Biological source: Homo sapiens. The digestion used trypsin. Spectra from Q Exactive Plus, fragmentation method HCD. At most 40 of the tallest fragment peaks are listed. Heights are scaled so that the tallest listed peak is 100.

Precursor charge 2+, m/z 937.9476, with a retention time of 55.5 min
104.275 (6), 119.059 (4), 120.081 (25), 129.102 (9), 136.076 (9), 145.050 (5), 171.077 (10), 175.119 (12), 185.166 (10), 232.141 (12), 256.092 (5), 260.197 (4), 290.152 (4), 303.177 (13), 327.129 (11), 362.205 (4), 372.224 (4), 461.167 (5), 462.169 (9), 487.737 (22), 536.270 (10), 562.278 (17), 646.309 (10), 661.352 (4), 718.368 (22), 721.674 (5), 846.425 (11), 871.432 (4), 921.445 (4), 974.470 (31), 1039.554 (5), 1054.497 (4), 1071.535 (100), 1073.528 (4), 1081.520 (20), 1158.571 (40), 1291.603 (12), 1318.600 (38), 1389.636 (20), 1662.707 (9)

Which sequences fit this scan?
VLDGTAC[+57.0215]SPGAQGVC[+57.0215]VAGR [99%]

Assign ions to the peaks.
- y1, 175.119
- a2, 185.166
- y2, 232.141
- y3, 303.177
- y11^2, 536.270
- y5, 562.278
- y6, 661.352
- y7, 718.368
- y8, 846.425
- y10, 974.470
- y11-NH3, 1054.497
- y11, 1071.535
- y12, 1158.571
- y13, 1318.600
- y14, 1389.636
- y17, 1662.707

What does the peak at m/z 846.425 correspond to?
What appears at m/z 846.425 is y8, namely the last 8 residues (QGVCVAGR), charge 1+.

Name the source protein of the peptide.
ADAMTS-like protein 5 (ADAMTSL5, Q6ZMM2), residues 153 to 171.

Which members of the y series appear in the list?
y1, y2, y3, y5, y6, y7, y8, y10, y11, y12, y13, y14 and y17.

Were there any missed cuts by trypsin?
Missed cleavages: none.